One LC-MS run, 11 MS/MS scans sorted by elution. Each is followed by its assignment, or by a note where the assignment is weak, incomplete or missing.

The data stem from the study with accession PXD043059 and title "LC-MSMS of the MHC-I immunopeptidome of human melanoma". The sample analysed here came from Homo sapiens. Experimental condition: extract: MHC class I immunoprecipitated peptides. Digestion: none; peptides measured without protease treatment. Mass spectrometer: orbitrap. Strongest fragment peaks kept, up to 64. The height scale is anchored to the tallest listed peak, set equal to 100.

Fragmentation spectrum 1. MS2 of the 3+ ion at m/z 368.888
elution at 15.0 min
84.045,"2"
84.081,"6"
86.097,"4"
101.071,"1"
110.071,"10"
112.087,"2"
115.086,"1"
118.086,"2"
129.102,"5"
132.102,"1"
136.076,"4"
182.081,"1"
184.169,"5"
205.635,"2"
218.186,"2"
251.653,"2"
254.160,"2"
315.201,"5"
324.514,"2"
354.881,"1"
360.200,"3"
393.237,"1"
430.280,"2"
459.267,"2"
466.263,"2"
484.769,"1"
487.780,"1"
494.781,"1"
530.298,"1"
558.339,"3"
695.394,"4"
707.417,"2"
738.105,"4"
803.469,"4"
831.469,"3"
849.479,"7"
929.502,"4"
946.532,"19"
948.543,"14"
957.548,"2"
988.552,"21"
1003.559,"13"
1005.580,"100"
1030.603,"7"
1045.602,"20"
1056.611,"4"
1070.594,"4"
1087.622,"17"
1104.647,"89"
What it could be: unidentified
Neutral mass: 1103.642 Da

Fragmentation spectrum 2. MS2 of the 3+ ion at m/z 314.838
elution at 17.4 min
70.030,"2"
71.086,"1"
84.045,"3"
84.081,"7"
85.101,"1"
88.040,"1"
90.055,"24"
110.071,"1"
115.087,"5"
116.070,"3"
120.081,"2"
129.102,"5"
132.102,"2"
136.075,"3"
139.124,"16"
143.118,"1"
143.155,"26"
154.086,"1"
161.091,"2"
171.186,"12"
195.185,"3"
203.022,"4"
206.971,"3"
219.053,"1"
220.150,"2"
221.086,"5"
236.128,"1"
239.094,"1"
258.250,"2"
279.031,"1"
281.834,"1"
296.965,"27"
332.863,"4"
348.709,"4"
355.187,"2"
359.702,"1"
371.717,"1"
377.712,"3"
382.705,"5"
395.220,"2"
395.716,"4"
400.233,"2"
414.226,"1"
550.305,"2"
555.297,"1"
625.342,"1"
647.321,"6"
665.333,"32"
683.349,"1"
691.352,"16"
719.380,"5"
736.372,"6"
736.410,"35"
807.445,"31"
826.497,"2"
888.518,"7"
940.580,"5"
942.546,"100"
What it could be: no peptide assigned
Neutral mass: 941.492 Da

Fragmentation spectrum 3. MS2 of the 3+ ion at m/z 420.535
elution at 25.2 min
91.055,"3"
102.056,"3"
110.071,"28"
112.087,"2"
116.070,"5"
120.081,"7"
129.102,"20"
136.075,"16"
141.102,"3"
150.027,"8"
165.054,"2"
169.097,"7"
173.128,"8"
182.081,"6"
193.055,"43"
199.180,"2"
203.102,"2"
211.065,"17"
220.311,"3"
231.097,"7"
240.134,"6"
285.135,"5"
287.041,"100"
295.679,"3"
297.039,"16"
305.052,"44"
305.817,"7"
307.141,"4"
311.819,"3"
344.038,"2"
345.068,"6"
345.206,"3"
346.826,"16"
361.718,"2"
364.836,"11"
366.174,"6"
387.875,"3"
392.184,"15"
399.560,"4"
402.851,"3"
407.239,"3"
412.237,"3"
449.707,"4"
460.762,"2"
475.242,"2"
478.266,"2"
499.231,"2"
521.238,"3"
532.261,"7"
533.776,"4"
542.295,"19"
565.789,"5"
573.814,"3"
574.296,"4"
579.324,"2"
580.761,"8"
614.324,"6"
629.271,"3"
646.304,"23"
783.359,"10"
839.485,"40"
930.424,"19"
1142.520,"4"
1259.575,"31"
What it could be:
1) VTEFHNGHRY, probability 0.99
Formula: C56H78N18O16
Monoisotopic mass: 1258.5843 Da
Matched intensity: 25%
Bonds covered: 7 of 9
Protein match: E3 SUMO-protein ligase ZNF451 (ZNF451, Q9Y4E5)
Neutral mass: 1258.583 Da
Peak annotations:
mz,ion
182.081,y1
475.242,y3
532.261,y4
646.304,y5
783.359,y6
392.184,y6^2
930.424,y7
580.761,y9^2
629.271,y5-NH3
521.238,y8-H2O^2
1142.520,y9-H2O
173.128,a2
102.056,immonium E
110.071,immonium H
112.087,immonium R-NH3
120.081,immonium F
136.075,immonium Y

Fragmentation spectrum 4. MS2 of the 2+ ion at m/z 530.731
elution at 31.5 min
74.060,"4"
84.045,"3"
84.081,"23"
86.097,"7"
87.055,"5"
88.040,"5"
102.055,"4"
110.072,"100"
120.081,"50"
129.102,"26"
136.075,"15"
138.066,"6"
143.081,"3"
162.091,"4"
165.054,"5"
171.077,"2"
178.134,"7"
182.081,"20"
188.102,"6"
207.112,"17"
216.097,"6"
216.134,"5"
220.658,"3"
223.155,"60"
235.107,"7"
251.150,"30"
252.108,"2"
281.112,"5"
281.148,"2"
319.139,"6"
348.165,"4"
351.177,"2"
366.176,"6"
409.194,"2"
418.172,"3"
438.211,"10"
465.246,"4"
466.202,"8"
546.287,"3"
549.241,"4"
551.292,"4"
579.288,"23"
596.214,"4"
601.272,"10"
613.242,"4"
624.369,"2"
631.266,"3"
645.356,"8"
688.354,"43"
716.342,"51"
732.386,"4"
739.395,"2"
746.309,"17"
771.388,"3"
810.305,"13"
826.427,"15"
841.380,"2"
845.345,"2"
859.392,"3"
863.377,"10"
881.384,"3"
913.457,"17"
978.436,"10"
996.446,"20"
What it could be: no confident match
Neutral mass: 1059.447 Da

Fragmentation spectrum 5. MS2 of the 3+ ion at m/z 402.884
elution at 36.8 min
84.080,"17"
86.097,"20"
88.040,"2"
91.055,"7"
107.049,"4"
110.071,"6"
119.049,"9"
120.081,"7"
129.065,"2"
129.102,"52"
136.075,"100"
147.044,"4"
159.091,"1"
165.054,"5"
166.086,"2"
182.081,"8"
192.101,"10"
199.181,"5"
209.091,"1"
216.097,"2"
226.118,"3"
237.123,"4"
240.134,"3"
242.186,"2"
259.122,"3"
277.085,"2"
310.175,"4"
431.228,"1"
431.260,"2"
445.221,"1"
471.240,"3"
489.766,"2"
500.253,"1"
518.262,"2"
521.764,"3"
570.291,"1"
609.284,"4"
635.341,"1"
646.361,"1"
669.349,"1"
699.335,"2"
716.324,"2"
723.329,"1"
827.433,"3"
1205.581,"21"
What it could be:
1) LLEKNPDSKY, probability 0.85
2) none of these, probability 0.15
Formula: C54H87N13O18
Monoisotopic mass: 1205.6292 Da
Matched intensity: 47%
Bonds covered: 4 of 9
Protein match: Intermembrane lipid transfer protein VPS13D (VPS13D, Q5THJ4)
Neutral mass: 1205.630 Da
Peak annotations:
mz,ion
182.081,y1
310.175,y2
609.284,y5
723.329,y6
199.181,a2
84.080,immonium K-NH3
86.097,immonium L/I
88.040,immonium D
136.075,immonium Y

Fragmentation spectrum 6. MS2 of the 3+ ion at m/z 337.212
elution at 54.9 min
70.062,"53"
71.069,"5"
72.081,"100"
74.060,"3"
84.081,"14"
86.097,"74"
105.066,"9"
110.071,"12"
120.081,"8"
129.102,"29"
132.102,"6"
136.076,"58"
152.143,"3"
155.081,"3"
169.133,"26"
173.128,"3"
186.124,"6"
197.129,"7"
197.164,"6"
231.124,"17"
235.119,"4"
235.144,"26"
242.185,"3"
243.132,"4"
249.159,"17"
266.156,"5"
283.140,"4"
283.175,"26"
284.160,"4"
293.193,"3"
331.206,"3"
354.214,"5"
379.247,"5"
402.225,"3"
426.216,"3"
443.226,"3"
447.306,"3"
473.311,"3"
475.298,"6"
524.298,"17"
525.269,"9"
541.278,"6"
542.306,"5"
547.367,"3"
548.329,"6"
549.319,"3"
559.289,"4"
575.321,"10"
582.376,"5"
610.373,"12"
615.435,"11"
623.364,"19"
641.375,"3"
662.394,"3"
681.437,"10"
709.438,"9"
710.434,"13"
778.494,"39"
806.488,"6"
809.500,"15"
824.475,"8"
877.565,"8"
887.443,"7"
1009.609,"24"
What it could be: unknown
Neutral mass: 1008.614 Da

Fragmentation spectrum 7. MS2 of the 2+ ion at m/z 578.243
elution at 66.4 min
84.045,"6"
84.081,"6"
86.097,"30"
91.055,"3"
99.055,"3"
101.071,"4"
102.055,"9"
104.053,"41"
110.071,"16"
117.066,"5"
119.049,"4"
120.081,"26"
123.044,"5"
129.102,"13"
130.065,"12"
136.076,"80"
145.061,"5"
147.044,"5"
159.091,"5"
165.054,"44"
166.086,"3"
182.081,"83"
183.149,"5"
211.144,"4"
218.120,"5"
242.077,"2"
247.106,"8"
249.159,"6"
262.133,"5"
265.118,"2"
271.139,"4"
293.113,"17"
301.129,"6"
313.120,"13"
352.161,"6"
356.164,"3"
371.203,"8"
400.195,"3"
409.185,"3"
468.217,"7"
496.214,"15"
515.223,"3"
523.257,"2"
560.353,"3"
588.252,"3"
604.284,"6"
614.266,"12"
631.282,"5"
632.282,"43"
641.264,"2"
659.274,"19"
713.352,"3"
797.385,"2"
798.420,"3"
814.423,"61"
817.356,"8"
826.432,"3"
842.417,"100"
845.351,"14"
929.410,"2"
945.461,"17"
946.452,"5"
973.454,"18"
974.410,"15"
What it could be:
1) GSDVHYWEY, probability 0.90
Formula: C54H66N12O17
Monoisotopic mass: 1154.4669 Da
Matched intensity: 37%
Bonds covered: 5 of 8
Protein match: Sorbitol dehydrogenase (SORD, Q00796)
Neutral mass: 1154.471 Da
Peak annotations:
mz,ion
182.081,y1
145.061,b2
496.214,b5
659.274,b6
845.351,b7
974.410,b8
293.113,y2-H2O
242.077,b3-H2O
641.264,b6-H2O
117.066,a2
468.217,a5
631.282,a6
817.356,a7
352.161,int(DVH)
400.195,int(VHY)
515.223,int(DVHY)
84.045,immonium E-H2O
102.055,immonium E
110.071,immonium H
136.076,immonium Y
159.091,immonium W

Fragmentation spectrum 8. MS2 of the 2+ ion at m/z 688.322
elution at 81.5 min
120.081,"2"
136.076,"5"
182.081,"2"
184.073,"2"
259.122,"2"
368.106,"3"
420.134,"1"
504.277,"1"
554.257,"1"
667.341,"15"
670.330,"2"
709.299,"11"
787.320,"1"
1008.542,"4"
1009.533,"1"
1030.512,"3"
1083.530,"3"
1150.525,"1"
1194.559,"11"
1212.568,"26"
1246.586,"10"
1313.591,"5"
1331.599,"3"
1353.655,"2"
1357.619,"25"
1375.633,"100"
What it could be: no peptide assigned
Neutral mass: 1374.629 Da

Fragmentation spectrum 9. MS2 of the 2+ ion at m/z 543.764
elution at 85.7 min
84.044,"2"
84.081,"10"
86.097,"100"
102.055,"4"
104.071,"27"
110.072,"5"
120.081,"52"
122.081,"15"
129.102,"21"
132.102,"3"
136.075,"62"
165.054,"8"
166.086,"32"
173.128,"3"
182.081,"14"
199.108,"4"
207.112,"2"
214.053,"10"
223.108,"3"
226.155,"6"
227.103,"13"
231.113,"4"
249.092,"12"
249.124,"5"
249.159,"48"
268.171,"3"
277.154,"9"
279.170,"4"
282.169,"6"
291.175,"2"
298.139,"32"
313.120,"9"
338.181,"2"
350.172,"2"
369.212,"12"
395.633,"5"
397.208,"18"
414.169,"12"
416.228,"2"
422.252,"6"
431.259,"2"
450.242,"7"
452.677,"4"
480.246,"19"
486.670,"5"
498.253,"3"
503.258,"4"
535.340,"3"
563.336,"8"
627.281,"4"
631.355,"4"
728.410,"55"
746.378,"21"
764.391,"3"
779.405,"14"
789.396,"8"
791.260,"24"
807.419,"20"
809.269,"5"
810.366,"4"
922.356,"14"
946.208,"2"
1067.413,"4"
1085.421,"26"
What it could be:
1) IYPEAVTM(+15.99)F, probability 0.70
2) none of these, probability 0.30
Neutral mass: 1085.513 Da
Peak annotations:
mz,ion
166.086,y1
313.120,y2
414.169,y3
810.366,y7
277.154,b2
249.124,y2-CH4SO
350.172,y3-CH4SO
249.159,a2
298.139,int(PEA)
397.208,int(PEAV)
498.253,int(PEAVT)
84.044,immonium E-H2O
86.097,immonium L/I
102.055,immonium E
120.081,immonium F
136.075,immonium Y

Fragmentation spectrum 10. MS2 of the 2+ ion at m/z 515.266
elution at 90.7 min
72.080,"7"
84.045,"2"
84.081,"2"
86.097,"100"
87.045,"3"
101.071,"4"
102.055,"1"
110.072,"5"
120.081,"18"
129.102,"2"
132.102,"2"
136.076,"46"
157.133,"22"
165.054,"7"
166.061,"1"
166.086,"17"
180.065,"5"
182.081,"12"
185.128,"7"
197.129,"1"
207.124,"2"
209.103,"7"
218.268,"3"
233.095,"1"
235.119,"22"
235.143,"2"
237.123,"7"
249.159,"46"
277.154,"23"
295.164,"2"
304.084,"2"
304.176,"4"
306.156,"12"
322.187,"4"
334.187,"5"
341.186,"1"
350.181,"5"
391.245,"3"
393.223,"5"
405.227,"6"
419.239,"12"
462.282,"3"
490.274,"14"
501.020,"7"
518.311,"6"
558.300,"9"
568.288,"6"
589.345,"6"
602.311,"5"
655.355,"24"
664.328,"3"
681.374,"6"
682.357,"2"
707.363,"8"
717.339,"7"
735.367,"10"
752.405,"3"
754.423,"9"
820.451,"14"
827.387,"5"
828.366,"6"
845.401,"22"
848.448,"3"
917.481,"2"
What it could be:
1) ALATYQSLY, probability 0.25
2) none of these, probability 0.75
Neutral mass: 1028.517 Da
Peak annotations:
mz,ion
182.081,y1
295.164,y2
845.401,y7
185.128,b2
735.367,b7
848.448,b8
277.154,y2-H2O
827.387,y7-H2O
157.133,a2
820.451,a8
84.045,immonium Q-NH3
86.097,immonium L/I
101.071,immonium Q
136.076,immonium Y

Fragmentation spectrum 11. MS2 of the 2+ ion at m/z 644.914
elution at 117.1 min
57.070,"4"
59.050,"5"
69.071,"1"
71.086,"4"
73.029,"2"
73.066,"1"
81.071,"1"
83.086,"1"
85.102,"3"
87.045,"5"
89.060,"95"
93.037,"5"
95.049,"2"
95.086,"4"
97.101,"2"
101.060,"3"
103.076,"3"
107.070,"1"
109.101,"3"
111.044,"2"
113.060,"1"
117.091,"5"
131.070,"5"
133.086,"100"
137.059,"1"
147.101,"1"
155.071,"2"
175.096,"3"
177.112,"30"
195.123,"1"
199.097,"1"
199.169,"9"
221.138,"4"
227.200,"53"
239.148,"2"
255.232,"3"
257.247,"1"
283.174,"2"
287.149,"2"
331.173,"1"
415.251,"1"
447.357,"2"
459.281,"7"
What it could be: no confident match
Neutral mass: 1287.813 Da